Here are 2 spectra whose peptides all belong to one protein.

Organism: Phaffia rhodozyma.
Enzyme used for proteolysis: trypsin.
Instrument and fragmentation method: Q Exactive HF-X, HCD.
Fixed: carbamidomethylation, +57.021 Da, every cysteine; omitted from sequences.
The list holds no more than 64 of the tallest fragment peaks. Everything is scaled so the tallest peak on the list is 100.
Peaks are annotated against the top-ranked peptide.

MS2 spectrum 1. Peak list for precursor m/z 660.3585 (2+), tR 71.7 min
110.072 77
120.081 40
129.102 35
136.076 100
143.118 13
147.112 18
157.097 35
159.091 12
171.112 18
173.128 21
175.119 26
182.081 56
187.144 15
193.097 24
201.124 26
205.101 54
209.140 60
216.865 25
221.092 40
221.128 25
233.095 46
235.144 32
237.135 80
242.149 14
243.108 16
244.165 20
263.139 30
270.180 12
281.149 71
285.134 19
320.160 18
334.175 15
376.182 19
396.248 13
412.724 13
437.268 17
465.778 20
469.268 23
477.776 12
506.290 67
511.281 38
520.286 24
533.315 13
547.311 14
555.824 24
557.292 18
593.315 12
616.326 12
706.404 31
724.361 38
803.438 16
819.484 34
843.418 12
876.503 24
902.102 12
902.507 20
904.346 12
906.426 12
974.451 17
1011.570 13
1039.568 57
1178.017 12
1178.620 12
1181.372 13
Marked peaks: 182.081 y1, 281.149 y2, 237.135 b2, 593.315 b5, 706.404 b6, 819.484 b7, 876.503 b8, 1039.568 b9, 520.286 b9^2, 263.139 y2-H2O, 511.281 b9-H2O^2, 209.140 a2, 1011.570 a9, 320.160 internal GYV, 334.175 internal LGY, 110.072 imm. H, 136.076 imm. Y
Proposed peptide: HVGGK[GG]LLGYVY
Confidence in the match: firm
Other possibilities: none

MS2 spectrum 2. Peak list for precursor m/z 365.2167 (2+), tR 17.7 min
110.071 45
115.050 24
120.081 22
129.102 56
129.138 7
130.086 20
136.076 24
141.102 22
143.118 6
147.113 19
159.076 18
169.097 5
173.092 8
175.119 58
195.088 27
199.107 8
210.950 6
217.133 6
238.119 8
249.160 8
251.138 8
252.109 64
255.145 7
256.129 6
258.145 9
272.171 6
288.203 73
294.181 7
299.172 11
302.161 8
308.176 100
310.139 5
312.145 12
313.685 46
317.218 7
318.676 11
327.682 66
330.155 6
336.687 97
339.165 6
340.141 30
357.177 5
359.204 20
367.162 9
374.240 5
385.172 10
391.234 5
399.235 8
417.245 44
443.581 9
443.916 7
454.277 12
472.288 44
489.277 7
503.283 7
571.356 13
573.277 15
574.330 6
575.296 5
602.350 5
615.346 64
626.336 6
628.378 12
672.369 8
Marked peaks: 175.119 y1, 272.171 y2, 359.204 y3, 472.288 y4, 571.356 y5, 628.378 y6, 159.076 b2, 258.145 b3, 255.145 y2-NH3, 454.277 y4-H2O
Proposed peptide: TGVISPR
Confidence in the match: firm
Other possibilities: none

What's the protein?
40s ribosomal protein s22 (rps22, Q9UUP9).

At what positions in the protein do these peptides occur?
TGVISPR (72-78), HVGGKLLGYVY (120-130).

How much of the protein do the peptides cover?
14% coverage, from 18 of 130 residues.